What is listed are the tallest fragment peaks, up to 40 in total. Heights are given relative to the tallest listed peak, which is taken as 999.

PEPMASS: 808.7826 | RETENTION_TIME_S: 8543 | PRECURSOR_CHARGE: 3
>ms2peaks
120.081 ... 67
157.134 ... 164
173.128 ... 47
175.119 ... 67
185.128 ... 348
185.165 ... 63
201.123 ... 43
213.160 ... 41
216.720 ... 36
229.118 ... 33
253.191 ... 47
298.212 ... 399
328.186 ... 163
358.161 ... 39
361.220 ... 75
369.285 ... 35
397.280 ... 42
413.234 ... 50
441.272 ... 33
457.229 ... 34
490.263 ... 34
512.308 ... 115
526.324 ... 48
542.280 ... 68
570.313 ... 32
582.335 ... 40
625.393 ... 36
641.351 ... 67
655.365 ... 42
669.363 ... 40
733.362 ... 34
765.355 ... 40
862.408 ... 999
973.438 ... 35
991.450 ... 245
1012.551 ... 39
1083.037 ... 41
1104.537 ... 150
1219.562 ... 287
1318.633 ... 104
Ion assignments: 175.119 is y1 +R; 582.335 is y6; 669.363 is y7 +S; 1012.551 is y20²⁺; 201.123 is b2 +TV; 173.128 is a2
Proposed peptides: {"TVTVGVEYRPVVAELAASPPGGVR": 0.60}
Observed mass: 2423.326 Da

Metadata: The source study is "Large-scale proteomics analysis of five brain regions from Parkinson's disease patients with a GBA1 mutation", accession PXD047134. The biological source of the sample is Homo sapiens. Experimental condition: material: brain tissue; clinical group: control. Digestion: trypsin. How were the spectra acquired? On Q Exactive HF, using HCD.